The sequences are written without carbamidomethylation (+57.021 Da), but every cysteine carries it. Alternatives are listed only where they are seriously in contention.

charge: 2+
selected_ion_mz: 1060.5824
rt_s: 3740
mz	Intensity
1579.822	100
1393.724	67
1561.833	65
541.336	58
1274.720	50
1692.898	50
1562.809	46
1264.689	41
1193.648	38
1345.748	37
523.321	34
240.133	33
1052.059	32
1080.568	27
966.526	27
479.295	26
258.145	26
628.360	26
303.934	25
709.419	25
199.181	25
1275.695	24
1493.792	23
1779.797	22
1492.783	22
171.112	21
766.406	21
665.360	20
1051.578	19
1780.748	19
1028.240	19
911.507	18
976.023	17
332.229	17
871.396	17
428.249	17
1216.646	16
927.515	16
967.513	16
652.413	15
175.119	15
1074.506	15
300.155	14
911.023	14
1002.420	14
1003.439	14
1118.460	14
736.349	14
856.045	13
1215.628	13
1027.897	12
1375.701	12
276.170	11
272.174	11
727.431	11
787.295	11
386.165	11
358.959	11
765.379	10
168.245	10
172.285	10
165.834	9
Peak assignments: y15 1579.822 | y13 1393.724 | y15-H2O 1561.833 | b5 541.336 | y16 1692.898 | y15-NH3 1562.809 | y12 1264.689 | y11 1193.648 | b5-H2O 523.321 | int. EK-H2O 240.133 | precursor-NH3++ 1052.059 | y10 1080.568 | y9 966.526 | y4 479.295 | int. EK 258.145 | b6 628.360 | b7-H2O 709.419 | y14 isotope 1493.792 | y14 1492.783 | b2 171.112 | y7 766.406 | y6 665.360 | precursor-H2O++ 1051.578 | y3 332.229 | b4 428.249 | b9 927.515 | b3 300.155 | y17++ 911.023 | y13-H2O 1375.701 | int. FK 276.170 | b7 727.431
Top hit: AVEKLSVEALNSLTGEFKGK 0.99
Elemental formula: C94H158N24O31
Calculated mass: 2119.1525 Da
Mass error: -1.1 ppm
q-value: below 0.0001
Source protein: Creatine kinase M-type (Ckm, P07310)
Position in protein: 153-172

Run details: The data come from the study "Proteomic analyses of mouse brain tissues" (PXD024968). The sample under study is from Mus musculus. Digestion protease: trypsin. Peptides were fragmented with HCD and the spectra were recorded on Q Exactive HF.